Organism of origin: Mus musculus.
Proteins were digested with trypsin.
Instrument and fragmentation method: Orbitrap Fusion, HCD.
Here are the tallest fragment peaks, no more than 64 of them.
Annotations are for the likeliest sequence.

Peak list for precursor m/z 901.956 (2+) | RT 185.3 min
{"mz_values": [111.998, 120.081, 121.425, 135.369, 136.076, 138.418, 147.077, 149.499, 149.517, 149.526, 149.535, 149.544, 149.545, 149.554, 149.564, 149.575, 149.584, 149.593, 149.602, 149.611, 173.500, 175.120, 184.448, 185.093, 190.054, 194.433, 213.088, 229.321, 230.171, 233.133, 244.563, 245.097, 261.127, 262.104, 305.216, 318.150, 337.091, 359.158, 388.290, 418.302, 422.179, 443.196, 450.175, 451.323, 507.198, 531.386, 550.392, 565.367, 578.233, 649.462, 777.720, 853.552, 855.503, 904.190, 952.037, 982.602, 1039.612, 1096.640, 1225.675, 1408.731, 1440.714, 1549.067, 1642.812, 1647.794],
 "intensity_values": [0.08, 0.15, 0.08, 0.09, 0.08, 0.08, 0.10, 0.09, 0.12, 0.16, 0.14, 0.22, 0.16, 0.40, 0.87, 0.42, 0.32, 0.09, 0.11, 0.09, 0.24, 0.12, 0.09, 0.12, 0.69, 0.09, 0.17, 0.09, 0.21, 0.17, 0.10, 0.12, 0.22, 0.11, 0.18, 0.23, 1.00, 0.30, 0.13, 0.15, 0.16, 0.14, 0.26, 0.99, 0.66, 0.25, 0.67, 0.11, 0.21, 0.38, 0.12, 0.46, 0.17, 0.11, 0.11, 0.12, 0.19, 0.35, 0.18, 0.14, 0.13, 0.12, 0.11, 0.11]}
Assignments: 451.323 (y1 +K[+304.2071]) | 550.392 (y2 +V) | 649.462 (y3 +V) | 853.552 (y5 +GF) | 982.602 (y6 +E) | 1039.612 (y7 +G) | 1096.640 (y8 +G) | 1225.675 (y9 +E) | 190.054 (b1 +[+42.0106]-M[+15.9949]) | 337.091 (b2 +M[+15.9949]) | 450.175 (b3 +L) | 507.198 (b4 +G) | 578.233 (b5 +A) | 443.196 (b4-CH4SO) | 422.179 (a3) | 233.133 (int(M[+15.9949]L-CO)) | 261.127 (int(M[+15.9949]L)) | 318.150 (int(M[+15.9949]LG)) | 120.081 (imm. F) | 305.216 (intact tag)
Hits:
1) [+42.0106]-M[+15.9949]M[+15.9949]LGAEGGEGFVVK[+304.2071] (prob. 99%)
Mods: acetylation on the N-terminus, oxidation on M1, oxidation on M2 and a TMTpro tag on K14
Chemical formula: C72[13C]7H128N16[15N]2O25S2
Calculated mass: 1801.8915 Da
Bonds covered: 12 of 13
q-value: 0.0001
Order taken from the database: G10-F11